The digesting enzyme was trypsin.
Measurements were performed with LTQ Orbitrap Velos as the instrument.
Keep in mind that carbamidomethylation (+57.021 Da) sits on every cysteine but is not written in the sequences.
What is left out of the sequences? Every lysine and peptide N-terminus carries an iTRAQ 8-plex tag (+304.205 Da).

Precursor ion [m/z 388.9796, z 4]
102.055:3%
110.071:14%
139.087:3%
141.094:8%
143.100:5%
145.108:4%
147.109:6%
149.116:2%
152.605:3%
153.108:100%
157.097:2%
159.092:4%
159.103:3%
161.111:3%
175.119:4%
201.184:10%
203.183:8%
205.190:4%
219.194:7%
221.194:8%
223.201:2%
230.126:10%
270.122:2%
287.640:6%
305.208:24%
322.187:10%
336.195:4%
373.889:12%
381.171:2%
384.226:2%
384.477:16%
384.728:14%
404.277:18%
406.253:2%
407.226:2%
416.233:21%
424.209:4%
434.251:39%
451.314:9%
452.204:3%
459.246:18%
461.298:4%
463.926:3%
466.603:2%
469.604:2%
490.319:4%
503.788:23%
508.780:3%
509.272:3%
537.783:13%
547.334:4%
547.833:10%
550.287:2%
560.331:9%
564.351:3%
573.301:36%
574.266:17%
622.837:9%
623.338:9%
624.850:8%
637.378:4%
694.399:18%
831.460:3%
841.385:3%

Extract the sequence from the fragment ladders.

Precursor m/z 388.9796 at 4+ works out to 1551.889 Da neutral mass.

y series (read from the C-terminus; start 19.018, water plus a proton):
y1 175.119: +156.101 = R
y2 322.187: +147.068 = F
y3 459.246: +137.059 = H
y4 574.266: +115.020 = D
MH+ minus the last y ion: 978.63 = an unread stretch

The b series goes from the N-terminus, and its starting value is a proton (1.007):
b1 434.251: +433.244 = E with the terminal +304.21
b2 547.334: +113.083 = L/I

Between the cleavages of b 547.334 and y 574.266, by the precursor mass: 432.30 = K(+304.21)

The matching sequence is ELKDHFR, which has a calculated mass of 1551.898 Da. The mass differences alone cannot distinguish L from I.

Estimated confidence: very high, 99%
Assigned peaks: 434.251 = b1, 503.788 = y5++, 459.246 = y3, 574.266 = y4, 384.477 = parent-H2O++++, 110.071 = immonium H, 384.728 = parent-NH3++++, 373.889 = y6+++, 322.187 = y2, 230.126 = y3++, 547.833 = b4++, 560.331 = y6++, 287.640 = y4++, 336.195 = y5+++, 490.319 = b3++, 175.119 = y1, 547.334 = b2, 102.055 = immonium E, 406.253 = a1